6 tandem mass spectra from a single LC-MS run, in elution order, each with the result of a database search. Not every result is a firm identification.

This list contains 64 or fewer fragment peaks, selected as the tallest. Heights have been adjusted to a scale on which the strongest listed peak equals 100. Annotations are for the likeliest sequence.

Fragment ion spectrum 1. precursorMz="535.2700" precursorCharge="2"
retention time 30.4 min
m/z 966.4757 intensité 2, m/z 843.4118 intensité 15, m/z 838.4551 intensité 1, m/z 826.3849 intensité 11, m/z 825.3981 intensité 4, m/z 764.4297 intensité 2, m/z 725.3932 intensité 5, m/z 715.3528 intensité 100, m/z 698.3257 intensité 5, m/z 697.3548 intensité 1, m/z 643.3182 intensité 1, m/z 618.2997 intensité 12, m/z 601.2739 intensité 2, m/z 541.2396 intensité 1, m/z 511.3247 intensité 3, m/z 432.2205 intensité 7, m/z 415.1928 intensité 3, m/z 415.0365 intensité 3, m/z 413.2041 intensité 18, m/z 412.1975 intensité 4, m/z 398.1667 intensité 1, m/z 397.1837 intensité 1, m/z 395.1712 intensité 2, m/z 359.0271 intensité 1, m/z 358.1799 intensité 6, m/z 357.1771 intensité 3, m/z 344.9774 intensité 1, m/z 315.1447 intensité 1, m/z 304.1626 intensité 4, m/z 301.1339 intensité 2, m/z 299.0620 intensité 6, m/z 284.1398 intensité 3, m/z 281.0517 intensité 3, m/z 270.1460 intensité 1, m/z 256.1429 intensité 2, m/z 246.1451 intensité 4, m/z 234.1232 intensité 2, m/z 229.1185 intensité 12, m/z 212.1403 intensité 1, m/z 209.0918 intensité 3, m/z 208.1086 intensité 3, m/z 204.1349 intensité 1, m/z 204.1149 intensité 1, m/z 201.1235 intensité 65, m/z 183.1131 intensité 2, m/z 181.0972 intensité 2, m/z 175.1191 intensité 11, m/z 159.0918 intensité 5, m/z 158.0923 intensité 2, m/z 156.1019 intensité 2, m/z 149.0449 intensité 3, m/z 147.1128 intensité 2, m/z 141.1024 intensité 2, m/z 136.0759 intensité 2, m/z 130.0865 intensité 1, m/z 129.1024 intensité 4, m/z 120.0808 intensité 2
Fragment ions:
ion	m/z
y1	147.1128
y8	764.4297
y1-H2O	129.1024
y1-NH3	130.0865
imm. F	120.0808
Proposed peptides:
#1 ASM[+15.9949]GSFAAALK 60%
Neutral mass: 1068.525 Da

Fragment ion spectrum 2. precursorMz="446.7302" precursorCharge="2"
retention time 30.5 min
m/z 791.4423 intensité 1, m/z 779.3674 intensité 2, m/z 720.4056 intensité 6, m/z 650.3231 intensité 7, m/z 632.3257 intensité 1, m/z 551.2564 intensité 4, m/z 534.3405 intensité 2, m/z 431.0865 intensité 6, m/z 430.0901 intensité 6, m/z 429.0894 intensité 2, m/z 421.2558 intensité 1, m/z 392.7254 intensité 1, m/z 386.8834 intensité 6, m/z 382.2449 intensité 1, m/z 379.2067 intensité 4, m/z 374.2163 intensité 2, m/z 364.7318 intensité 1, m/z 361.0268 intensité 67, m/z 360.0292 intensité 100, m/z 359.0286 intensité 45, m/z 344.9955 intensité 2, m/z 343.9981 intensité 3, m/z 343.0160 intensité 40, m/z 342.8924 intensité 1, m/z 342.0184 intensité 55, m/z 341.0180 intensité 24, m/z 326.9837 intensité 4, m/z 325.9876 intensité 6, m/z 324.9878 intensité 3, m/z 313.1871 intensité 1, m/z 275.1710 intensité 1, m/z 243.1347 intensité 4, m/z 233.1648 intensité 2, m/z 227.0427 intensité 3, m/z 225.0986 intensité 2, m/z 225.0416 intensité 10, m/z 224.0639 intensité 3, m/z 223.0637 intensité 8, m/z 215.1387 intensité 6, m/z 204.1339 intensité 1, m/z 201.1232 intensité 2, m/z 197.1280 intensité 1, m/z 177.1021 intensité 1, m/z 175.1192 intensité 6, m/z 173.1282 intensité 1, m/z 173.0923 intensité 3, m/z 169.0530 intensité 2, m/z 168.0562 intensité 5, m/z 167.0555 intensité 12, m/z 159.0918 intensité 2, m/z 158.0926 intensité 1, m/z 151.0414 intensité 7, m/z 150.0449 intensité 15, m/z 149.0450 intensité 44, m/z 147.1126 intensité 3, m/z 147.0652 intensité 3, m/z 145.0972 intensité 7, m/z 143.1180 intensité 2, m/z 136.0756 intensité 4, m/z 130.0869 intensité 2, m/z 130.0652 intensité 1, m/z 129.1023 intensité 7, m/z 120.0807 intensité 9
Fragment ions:
ion	m/z
y1	175.1192
y3	379.2067
y5	551.2564
y6	650.3231
y7	779.3674
b2	243.1347
y1-NH3	158.0926
a2	215.1387
imm. F	120.0807
Proposed peptides:
#1 LEVGDGFR 90%
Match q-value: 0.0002 | Neutral mass: 891.446 Da | Residues the ladder does not order: G4-D5, G6-F7

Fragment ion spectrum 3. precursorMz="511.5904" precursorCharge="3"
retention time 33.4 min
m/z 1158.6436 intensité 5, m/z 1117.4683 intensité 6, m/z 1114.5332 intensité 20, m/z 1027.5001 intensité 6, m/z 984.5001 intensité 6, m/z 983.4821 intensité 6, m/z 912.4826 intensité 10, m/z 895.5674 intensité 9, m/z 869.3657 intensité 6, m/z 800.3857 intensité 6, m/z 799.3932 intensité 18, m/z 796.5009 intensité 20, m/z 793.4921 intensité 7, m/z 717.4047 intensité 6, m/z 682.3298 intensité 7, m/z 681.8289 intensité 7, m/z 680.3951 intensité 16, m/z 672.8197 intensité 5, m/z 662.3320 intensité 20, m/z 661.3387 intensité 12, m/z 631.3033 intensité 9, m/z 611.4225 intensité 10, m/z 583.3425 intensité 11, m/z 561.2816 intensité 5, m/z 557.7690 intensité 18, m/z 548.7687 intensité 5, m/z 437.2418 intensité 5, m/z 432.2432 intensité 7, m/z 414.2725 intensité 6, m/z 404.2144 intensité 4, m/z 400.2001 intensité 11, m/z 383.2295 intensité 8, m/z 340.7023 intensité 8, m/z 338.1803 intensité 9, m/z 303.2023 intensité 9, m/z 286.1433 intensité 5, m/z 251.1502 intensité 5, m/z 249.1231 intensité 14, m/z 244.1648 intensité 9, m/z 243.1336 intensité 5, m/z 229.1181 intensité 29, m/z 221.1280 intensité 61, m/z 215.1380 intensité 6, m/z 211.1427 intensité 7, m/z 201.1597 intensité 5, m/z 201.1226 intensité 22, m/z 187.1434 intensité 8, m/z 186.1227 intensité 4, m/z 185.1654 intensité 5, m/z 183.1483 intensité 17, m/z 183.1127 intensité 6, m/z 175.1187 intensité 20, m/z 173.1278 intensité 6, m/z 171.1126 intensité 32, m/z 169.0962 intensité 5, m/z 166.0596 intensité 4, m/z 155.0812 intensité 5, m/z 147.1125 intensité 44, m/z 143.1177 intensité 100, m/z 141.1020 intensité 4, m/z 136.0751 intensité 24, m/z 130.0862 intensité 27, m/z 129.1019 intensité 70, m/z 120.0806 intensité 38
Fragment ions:
ion	m/z
y1	147.1125
y3	303.2023
y4	432.2432
y5	561.2816
y6	662.3320
y7	799.3932
y7^2	400.2001
y8	912.4826
y9	1027.5001
y10	1114.5332
y10^2	557.7690
y11^2	631.3033
y12^2	681.8289
b2	171.1126
y1-H2O	129.1019
y1-NH3	130.0862
y10-H2O^2	548.7687
y12-H2O^2	672.8197
a2	143.1177
a3	244.1648
VT-CO internal	173.1278
VT-H2O internal	183.1127
VT internal	201.1226
TF-CO internal	221.1280
DL internal	229.1181
TF internal	249.1231
LH internal	251.1502
imm. F	120.0806
y12^2+i	682.3298
Proposed peptides:
#1 AVTFSDLHTEEGVK 99%
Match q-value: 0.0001 | Neutral mass: 1531.749 Da | Residues the ladder does not order: A1-V2, G12-V13

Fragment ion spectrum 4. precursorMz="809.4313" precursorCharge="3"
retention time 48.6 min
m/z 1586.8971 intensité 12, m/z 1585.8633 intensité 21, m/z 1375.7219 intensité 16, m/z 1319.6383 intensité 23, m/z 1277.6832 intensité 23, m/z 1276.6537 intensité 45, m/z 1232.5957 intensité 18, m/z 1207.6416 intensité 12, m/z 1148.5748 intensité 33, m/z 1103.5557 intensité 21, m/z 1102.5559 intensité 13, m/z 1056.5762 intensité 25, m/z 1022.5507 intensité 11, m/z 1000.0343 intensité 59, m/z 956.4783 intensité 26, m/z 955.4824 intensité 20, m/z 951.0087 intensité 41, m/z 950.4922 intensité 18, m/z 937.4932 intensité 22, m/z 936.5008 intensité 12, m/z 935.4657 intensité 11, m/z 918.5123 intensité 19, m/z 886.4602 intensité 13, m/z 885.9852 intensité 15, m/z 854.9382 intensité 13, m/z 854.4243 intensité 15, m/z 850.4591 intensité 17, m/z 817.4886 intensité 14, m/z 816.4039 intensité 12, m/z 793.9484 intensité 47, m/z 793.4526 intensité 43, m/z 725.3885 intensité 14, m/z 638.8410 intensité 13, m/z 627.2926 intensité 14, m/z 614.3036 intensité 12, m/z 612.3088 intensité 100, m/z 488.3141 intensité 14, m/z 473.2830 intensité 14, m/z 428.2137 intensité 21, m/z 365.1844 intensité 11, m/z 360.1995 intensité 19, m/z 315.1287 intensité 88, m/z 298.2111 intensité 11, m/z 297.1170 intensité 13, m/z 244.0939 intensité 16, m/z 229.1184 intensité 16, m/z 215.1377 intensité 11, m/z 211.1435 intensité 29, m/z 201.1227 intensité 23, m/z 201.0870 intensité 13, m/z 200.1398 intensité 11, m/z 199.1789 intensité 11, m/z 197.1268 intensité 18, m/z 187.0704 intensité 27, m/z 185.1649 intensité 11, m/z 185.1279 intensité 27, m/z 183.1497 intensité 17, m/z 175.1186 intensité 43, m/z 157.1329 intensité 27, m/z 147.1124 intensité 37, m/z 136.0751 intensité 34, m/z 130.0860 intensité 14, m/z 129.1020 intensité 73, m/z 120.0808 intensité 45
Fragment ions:
ion	m/z
y1	175.1186
y4	488.3141
y7	817.4886
y8	918.5123
y10	1148.5748
y11	1276.6537
y11^2	638.8410
y12	1375.7219
y14	1585.8633
y14^2	793.4526
y15^2	850.4591
y16^2	885.9852
y17^2	950.4922
y18^2	1000.0343
y19^2	1056.5762
b2	187.0704
b3	315.1287
b4	428.2137
b3-H2O	297.1170
y14^2+i	793.9484
Proposed peptides:
#1 ADQIVEANPLVKDDTSLETIVR 99%
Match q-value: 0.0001 | Neutral mass: 2425.272 Da | Residues the ladder does not order: A1-D2, P9-L10, S16-E18, T19-V21
Likely co-fragmented peptide: AILSEFTEIPPENR (2+), giving b2 185.1279, b3 298.2111, y5 612.3088, y6 725.3885, y8 955.4824

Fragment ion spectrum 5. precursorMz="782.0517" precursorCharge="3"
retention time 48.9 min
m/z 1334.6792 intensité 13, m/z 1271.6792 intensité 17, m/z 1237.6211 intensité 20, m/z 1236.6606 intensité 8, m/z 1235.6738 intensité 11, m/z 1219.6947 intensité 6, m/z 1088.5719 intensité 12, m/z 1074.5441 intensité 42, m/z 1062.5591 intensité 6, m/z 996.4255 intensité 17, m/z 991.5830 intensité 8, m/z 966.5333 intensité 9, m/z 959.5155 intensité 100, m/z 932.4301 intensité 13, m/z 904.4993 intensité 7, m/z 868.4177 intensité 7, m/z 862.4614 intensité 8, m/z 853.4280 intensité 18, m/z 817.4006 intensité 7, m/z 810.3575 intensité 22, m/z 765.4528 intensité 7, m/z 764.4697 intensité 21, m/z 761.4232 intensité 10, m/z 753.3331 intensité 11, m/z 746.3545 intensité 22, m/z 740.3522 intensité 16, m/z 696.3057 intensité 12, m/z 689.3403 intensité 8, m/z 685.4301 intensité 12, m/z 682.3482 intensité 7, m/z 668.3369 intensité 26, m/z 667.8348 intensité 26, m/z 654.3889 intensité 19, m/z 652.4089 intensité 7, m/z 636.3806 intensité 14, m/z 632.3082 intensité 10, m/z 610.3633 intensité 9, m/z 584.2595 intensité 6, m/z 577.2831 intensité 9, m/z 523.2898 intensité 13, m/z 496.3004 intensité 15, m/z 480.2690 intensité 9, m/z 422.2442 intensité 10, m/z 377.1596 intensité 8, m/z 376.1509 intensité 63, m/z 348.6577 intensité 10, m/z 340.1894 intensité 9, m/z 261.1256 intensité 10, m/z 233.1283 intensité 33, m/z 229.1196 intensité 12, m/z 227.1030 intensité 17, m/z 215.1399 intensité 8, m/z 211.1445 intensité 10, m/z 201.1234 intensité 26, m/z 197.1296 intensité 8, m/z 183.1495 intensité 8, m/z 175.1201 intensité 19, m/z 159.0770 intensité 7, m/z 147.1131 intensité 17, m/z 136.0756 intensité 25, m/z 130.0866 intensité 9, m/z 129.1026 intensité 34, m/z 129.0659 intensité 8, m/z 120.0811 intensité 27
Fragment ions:
ion	m/z
y1	147.1131
y6	696.3057
y6^2	348.6577
y7	753.3331
y7^2	377.1596
y8	810.3575
y10	996.4255
b5	584.2595
b11	1235.6738
y1-H2O	129.1026
y1-NH3	130.0866
y6-CH4SO	632.3082
y8-CH4SO	746.3545
b8-H2O	904.4993
Proposed peptides:
#1 EDPELKPILAEIDAGGPSAM[+15.9949]M[+15.9949]K 90%
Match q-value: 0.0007 | Neutral mass: 2343.133 Da | Residues the ladder does not order: E1-L5, K6-E11, D13-A14, P17-M21

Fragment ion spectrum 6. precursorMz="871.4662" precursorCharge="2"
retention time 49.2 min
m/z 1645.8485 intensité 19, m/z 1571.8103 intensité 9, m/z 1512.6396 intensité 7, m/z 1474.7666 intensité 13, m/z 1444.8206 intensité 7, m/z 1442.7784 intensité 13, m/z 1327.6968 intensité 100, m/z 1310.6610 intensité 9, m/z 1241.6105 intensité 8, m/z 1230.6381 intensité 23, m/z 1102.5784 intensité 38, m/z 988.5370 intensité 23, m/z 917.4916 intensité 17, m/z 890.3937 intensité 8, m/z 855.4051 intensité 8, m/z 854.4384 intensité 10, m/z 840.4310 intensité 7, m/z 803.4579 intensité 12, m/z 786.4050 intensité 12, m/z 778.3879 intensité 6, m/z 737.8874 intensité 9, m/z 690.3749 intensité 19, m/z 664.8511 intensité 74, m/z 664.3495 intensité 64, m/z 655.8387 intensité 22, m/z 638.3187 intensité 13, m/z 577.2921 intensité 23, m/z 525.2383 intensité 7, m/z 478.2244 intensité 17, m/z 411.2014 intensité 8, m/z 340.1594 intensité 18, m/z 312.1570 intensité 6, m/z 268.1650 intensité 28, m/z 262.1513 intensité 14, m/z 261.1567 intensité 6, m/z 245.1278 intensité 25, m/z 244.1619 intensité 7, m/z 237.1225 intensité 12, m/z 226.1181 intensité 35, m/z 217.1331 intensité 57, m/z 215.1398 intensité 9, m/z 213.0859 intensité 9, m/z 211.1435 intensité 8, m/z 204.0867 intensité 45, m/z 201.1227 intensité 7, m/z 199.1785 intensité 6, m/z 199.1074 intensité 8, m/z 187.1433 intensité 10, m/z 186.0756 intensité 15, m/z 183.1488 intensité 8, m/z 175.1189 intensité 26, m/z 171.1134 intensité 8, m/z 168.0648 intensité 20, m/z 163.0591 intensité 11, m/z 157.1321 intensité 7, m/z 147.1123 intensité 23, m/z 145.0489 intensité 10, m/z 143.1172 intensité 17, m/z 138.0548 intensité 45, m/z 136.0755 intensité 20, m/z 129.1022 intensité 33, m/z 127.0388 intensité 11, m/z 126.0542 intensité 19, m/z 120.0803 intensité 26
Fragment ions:
ion	m/z
y1	175.1189
y2	262.1513
y4	478.2244
y5	577.2921
y6	690.3749
y7	803.4579
y8	917.4916
y9	988.5370
y10	1102.5784
y11	1230.6381
y12	1327.6968
y12^2	664.3495
y13	1474.7666
y13^2	737.8874
y14	1571.8103
y14^2	786.4050
b2	171.1134
b3	268.1650
y2-NH3	245.1278
y12-NH3	1310.6610
y12-NH3^2	655.8387
a2	143.1172
LP-CO internal	183.1488
LP internal	211.1435
PQ internal	226.1181
PQN internal	340.1594
PQNAN internal	525.2383
PQNANL internal	638.3187
imm. F	120.0803
y12^2+i	664.8511
Proposed peptides:
#1 GLPFPQNANLIVSESR 99%
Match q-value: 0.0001 | Neutral mass: 1740.918 Da | Residues the ladder does not order: G1-L2, S13-E14

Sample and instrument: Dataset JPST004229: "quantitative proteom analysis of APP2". The sample under study is from Arabidopsis thaliana. Peptides were produced with trypsin as the protease. Mass spectrometer: Orbitrap Exploris 480. Fragmentation method: HCD.